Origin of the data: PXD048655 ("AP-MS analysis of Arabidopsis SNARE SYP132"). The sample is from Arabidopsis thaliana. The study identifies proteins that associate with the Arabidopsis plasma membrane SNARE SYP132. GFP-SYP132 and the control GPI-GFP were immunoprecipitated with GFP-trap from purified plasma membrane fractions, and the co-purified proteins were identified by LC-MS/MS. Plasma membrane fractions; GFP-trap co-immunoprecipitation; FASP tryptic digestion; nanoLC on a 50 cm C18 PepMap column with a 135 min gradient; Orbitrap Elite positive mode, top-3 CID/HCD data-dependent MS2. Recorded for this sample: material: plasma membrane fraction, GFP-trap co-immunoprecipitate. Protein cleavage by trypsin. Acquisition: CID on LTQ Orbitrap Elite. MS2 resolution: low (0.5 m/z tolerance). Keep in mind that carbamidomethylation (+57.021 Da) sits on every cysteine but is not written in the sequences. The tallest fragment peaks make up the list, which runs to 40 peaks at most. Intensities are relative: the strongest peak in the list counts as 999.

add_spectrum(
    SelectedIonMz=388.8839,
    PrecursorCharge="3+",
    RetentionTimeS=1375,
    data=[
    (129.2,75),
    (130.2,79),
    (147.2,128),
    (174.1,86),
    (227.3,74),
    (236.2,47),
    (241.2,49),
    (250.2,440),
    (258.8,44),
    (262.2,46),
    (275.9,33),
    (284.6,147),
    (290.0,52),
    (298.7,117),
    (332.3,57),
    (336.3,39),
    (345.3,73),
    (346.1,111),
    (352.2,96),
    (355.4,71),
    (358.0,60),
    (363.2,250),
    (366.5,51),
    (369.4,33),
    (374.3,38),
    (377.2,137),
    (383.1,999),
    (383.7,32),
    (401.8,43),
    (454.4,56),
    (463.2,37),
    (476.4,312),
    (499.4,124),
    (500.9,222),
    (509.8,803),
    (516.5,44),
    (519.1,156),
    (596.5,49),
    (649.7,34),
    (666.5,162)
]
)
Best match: RKVDW[Trp->Kynurenin]LTDK (0.90)
Elemental formula: C51H85N15O16
Matched intensity: 66%
Cleavages seen: 5 of 8
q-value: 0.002
Order not shown by the fragments: R1-D4
Peak labels:
mz,ion
147.2,y1
262.2,y2
363.2,y3
476.4,y4
666.5,y5
499.4,b4
250.2,b4^2
401.8,b6^2
509.8,b8^2
130.2,y1-NH3
500.9,b8-H2O^2
383.1,precursor-H2O^3